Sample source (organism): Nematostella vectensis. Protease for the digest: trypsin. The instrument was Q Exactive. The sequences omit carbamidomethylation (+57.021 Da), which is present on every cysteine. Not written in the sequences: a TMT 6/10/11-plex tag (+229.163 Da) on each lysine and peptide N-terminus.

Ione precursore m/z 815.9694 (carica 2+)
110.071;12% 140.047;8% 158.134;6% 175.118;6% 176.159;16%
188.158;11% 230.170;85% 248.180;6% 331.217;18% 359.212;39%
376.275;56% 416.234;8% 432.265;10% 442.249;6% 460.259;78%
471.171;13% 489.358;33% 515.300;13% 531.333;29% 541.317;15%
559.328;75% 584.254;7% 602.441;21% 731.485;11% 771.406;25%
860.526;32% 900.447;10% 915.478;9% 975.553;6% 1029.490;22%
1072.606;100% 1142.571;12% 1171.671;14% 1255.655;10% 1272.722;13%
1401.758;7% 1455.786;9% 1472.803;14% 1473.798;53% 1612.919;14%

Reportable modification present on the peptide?
None.

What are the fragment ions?
- y1, 376.28
- y2, 489.36
- y3, 602.44
- y4, 731.49
- y5, 860.53
- y6, 975.55
- y7, 1072.61
- y8, 1171.67
- y9, 1272.72
- b1, 359.21
- b2, 460.26
- b3, 559.33
- b5, 771.41
- b6, 900.45
- b7, 1029.49
- b8, 1142.57
- b9, 1255.66
- b2-H2O, 442.25
- b3-H2O, 541.32
- a1, 331.22
- a2, 432.27
- a3, 531.33
- PDEE internal, 471.17
- PDEEI internal, 584.25
- tag ion, 230.17

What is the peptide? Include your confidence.
ETVPDEEILK (very strong)